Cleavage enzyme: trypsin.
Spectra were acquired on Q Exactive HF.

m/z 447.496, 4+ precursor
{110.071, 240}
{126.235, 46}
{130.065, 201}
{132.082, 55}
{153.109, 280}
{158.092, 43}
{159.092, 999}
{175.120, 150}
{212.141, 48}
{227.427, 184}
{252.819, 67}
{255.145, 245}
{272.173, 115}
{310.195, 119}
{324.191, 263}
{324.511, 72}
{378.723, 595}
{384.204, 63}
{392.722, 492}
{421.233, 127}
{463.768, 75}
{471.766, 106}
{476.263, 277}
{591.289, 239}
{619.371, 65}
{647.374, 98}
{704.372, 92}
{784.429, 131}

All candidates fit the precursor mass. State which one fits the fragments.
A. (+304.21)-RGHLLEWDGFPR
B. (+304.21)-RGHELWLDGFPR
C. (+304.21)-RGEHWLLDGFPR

C fits best. b and y ions that find a matching peak: 4 for A, 7 for B and 9 for C.

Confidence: secure, 99%
Annotated peaks: 175.120 (y1), 272.173 (y2), 476.263 (y4), 591.289 (y5), 704.372 (y6), 647.374 (b3), 324.191 (b3++), 784.429 (b4), 392.722 (b4++), 158.092 (y1-NH3), 255.145 (y2-NH3), 384.204 (b4-NH3++), 619.371 (a3), 110.071 (imm(H)), 159.092 (imm(W))